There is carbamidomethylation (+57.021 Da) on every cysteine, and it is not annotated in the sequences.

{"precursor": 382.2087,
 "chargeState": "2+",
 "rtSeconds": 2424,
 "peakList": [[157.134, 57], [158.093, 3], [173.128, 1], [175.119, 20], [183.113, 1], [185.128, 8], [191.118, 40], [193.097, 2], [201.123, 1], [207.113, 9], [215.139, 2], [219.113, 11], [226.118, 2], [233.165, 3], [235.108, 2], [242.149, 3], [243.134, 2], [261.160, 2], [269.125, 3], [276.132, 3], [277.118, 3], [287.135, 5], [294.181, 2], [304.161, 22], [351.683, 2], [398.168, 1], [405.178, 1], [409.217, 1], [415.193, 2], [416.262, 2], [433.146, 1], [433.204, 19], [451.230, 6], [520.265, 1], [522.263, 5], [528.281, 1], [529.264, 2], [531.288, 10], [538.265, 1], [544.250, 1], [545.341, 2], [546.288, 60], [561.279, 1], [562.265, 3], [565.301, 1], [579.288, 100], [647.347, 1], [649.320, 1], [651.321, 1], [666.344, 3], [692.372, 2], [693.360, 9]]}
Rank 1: AIGAFER, very strong
Modified residues: none
Theoretical neutral mass: 762.4024 Da
Mass error: +0.5 ppm
Bond coverage: 6 of 6
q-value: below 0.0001
Protein: Cytochrome c peroxidase (cpx, O66533)
Location: 177-183
Peak labels:
157.134  a2
158.093  y1-17
175.119  y1
185.128  b2
191.118  int(AF-28)
219.113  int(AF)
242.149  b3
276.132  int(GAF)
277.118  int(FE)
287.135  y2-17
304.161  y2
405.178  int(GAFE)
451.230  y3
522.263  y4
561.279  y5-18
562.265  y5-17
579.288  y5
692.372  y6

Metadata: Sample from Aquifex aeolicus. Sample details: strain: VF5; material: cells; medium: SME mineral medium with thiosulfate under H2/CO2; time: late exponential phase; extract: total protein extract (5% SDS), S-Trap digestion. Digestion enzyme: trypsin. Instrument = Q Exactive; fragmentation = HCD.